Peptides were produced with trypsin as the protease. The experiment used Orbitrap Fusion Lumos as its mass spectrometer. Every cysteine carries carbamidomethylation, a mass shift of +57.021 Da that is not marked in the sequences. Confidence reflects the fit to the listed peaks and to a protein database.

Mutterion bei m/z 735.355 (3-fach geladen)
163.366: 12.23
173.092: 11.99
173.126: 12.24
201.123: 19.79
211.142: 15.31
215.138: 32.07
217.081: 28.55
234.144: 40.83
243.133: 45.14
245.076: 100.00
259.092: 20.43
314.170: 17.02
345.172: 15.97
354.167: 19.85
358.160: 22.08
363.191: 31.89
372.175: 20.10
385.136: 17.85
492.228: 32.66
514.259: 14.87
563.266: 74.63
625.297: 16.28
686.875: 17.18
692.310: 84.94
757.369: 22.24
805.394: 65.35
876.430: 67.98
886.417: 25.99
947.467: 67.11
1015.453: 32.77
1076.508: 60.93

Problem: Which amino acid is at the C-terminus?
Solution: Lysine (K)

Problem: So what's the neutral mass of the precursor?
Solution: 2203.043 Da, found by subtracting 1.00728 from the m/z and multiplying the difference by 3.

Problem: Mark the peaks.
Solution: 234.14 = y2 +SK | 363.19 = y3 +E | 492.23 = y4 +E | 563.27 = y5 +A | 692.31 = y6 +E | 805.39 = y7 +L | 876.43 = y8 +A | 947.47 = y9 +A | 1076.51 = y10 +E | 245.08 = b2 +DE | 358.16 = b3 +L | 757.37 = b7 | 886.42 = b8 +E | 1015.45 = b9 +E | 345.17 = y3-H2O | 173.09 = y3-H2O²⁺ | 217.08 = a2 | 215.14 = EL-CO internal | 243.13 = EL internal | 259.09 = EE internal | 314.17 = ALE internal | 354.17 = LEE-H2O internal | 372.18 = LEE internal

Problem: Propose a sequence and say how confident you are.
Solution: DELQSALEEIEAALEAEESK, very high, 99%

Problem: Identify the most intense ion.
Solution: m/z: 245.076 | Ion: b2 | Description: the first 2 residues (DE), charge 1+

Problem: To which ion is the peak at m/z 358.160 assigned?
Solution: m/z 358.160 represents b3, namely the first 3 residues (DEL), charge 1+.

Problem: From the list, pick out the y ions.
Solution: y2, y3, y4, y5, y6, y7, y8, y9 and y10.

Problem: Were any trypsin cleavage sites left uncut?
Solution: None.